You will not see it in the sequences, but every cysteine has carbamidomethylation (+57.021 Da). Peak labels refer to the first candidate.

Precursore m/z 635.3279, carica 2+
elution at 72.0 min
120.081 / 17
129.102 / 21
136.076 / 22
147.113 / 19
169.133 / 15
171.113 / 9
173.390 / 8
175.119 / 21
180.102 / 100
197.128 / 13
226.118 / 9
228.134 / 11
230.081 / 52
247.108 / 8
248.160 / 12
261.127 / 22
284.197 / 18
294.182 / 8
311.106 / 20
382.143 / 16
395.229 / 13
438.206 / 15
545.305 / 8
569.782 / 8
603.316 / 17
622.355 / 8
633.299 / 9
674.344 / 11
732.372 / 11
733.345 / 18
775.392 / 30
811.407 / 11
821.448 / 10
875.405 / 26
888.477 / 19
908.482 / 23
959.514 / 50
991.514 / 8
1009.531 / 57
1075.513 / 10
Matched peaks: 147.113 is y_1 +K; 248.160 is y_2 +T; 395.229 is y_3 +F; 622.355 is y_5 +NL; 821.448 is y_7 +AQ; 908.482 is y_8 +S; 1009.531 is y_9 +T; 261.127 is b_2 +LM[+15.9949]; 129.102 is y_1-H2O; 991.514 is y_9-H2O; 569.782 is y_10-H2O++; 197.128 is b_2-CH4SO; 120.081 is imm F
Peptide call: LM[+15.9949]TSAQNLFTK (secure)
Modifications: oxidation on M2
Monoisotopic mass: 1268.6435 Da
Mass error: -1.8 ppm
Cleavages seen: 7 of 10
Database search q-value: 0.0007
Precursor neutral mass: 1268.641 Da
Order taken from the database: L1-M2, A5-Q6, N7-L8

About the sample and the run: Sample conditions: organism: human gut microbiota; material: fecal microbes (stool). Protease: trypsin. Fragmentation by HCD; spectra measured on Orbitrap Fusion.